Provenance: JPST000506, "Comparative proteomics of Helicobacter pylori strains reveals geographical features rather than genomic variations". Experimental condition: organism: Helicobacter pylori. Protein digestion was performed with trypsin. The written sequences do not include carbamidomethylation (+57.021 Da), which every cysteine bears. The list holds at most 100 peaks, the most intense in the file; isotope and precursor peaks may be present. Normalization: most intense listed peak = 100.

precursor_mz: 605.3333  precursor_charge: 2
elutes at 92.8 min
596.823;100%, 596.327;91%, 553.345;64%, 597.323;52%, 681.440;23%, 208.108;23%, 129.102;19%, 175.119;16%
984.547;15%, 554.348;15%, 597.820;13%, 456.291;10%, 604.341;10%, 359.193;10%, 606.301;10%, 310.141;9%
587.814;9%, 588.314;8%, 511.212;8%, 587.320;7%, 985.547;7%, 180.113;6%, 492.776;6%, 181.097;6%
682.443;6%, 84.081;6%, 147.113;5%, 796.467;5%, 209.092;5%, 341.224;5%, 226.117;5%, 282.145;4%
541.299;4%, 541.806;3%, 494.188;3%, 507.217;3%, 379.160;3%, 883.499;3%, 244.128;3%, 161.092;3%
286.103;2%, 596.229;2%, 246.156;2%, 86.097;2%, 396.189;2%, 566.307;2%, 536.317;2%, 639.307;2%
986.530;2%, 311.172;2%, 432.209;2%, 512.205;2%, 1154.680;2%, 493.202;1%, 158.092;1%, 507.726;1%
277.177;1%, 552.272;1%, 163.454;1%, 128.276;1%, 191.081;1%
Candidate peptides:
1. QPTSDKPPIAR 0.99
Modifications: none; Elemental formula: C52H88N16O17; Monoisotopic mass: 1208.6513 Da; Matched intensity: 80%; Precursor neutral mass: 1208.652 Da; Stretches of unproven order: P8-I9
Ions assigned: 84.081 -> imm(K-NH3), 86.097 -> imm(L/I), 158.092 -> y1-NH3+, 175.119 -> y1+, 208.108 -> b2-H2O+, 209.092 -> b2-NH3+, 226.117 -> b2+, 244.128 -> internal DK, 246.156 -> y2+, 277.177 -> y5++, 310.141 -> b3-NH3+, 341.224 -> y6++, 396.189 -> b4-H2O+, 432.209 -> internal TSDK, 456.291 -> y4+, 492.776 -> y9++, 511.212 -> b5-H2O+, 536.317 -> y5-NH3+, 541.299 -> y10++, 553.345 -> y5+, 554.348 -> y5+ M+1, 596.327 -> prec-H2O++, 596.823 -> prec-NH3++, 597.323 -> prec-NH3++ M+1, 597.820 -> prec-NH3++ M+2, 639.307 -> b6-H2O+, 681.440 -> y6+, 682.443 -> y6+ M+1, 796.467 -> y7+, 883.499 -> y8+, 984.547 -> y9+, 985.547 -> y9+ M+1